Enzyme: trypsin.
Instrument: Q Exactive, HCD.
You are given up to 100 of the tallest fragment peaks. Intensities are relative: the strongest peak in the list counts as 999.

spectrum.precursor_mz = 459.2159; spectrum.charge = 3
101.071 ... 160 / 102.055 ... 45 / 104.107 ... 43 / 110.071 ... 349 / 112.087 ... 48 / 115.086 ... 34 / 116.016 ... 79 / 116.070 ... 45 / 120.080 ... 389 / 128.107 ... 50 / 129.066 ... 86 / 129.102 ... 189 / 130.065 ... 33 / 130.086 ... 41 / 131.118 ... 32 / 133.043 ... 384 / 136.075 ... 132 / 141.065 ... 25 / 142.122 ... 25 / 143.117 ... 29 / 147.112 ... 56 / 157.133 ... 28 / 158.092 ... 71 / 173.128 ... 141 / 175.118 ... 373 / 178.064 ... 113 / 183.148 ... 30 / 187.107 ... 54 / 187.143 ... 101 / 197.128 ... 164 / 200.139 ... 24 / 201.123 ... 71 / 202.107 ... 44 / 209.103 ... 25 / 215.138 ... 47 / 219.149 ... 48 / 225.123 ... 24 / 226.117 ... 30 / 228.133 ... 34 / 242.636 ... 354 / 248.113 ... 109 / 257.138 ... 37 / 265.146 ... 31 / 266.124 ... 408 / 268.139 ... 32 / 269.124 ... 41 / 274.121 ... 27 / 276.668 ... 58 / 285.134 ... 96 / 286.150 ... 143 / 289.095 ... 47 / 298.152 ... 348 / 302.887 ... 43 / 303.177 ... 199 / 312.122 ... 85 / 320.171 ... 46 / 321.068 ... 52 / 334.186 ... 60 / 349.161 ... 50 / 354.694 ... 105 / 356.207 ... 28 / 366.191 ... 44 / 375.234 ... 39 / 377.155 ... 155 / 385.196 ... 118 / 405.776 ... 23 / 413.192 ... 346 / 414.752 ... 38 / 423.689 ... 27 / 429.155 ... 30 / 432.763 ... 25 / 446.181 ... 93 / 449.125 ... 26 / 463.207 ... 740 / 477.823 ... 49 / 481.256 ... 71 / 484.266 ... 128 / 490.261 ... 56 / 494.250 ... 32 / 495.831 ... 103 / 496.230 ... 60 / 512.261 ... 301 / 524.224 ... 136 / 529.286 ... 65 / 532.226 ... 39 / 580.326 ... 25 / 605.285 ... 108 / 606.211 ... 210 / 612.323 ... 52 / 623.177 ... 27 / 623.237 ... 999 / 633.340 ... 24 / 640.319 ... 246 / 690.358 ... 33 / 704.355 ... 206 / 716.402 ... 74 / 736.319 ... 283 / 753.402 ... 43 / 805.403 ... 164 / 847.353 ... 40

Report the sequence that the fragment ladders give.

Precursor: m/z 459.2159; charge: 3+; neutral mass: 1374.626 Da.

From the C-terminus, the y series, with water plus one proton (19.018) as its origin:
y1 175.118: +156.100 = R
y2 303.177: +128.059 = Q
y3 463.207: +160.030 = C(+57.02)
y4 623.237: +160.030 = C(+57.02)
y5 736.319: +113.082 = L/I
Last y -> MH+ (whole peptide): 639.31 = a gap, left open

b ladder, starting at 1.007 for a proton, read from the N-terminus:
b(n) 129.066: +128.059 = perhaps Q, or A + G (order unknown)
b(n) 266.124: +137.058 = H
b(n) 413.192: +147.068 = F
b(n) 512.261: +99.069 = V
b(n) 640.319: +128.058 = Q
b(n) 753.402: +113.083 = L/I

These singly charged ions give only part of the sequence: [128.059]HFVQLC[Carbamidomethyl]C[Carbamidomethyl]QR. Leu and Ile weigh the same, so both are written L.

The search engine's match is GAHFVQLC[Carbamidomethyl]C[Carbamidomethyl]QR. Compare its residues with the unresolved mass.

GA accounts for the 128.059 gap (calc. 128.059).
Calculated mass 1374.629 Da; observed 1374.626 Da.

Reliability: 0.99
Ions assigned:
y4+	623.237
y3+	463.207
b3+	266.124
immonium F	120.080
immonium C(cam)	133.043
y1+	175.118
immonium H	110.071
b4+	413.192
b5+	512.261
y5+	736.319
b6+	640.319
y4-NH3+	606.211
y2+	303.177
a2+	101.071
y2-NH3+	286.150
a5+	484.266
a4+	385.196
b3-H2O+	248.113
int(HF)	285.134
y3-NH3+	446.181
b2+	129.066
y4++	312.122
y1-NH3+	158.092
a6+	612.323
int(C[Carbamidomethyl]C[Carbamidomethyl])	321.068
immonium R-NH3	112.087
int(C[Carbamidomethyl]Q)	289.095
b7+	753.402
y6-NH3+	847.353
int(HF-CO)	257.138
int(VQ)	228.133
b5-H2O+	494.250
int(LC[Carbamidomethyl])	274.121
int(C[Carbamidomethyl]C[Carbamidomethyl]Q)	449.125
int(AH)	209.103
int(VQ-CO)	200.139